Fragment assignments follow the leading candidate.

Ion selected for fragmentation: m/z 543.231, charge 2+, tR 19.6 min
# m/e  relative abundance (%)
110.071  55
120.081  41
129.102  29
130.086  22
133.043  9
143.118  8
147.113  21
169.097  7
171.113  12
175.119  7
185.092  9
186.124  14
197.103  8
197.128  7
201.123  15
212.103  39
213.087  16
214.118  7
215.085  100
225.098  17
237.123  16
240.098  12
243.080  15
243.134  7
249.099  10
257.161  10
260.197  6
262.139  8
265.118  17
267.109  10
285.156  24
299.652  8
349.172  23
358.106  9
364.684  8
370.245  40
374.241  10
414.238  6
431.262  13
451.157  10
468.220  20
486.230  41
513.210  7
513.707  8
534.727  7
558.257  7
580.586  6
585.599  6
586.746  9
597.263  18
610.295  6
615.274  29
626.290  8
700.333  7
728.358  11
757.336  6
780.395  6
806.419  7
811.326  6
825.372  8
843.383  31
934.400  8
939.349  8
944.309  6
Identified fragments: 147.113 -> y1, 262.139 -> y2, 349.172 -> y3, 486.230 -> y4, 615.274 -> y5, 728.358 -> y6, 364.684 -> y6++, 843.383 -> y7, 243.080 -> b2, 358.106 -> b3, 939.349 -> b8, 129.102 -> y1-H2O, 130.086 -> y1-NH3, 468.220 -> y4-H2O, 597.263 -> y5-H2O, 825.372 -> y7-H2O, 215.085 -> a2, 197.103 -> int(HS-CO), 225.098 -> int(HS), 243.134 -> int(LE), 249.099 -> int(EH-H2O), 267.109 -> int(EH), 110.071 -> Imm-H
ID: C(pyrocam)VDLEHSDK
Reliability: medium, 75%
Neutral mass: 1084.447 Da

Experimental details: The digestion used trypsin. Spectra from Q Exactive.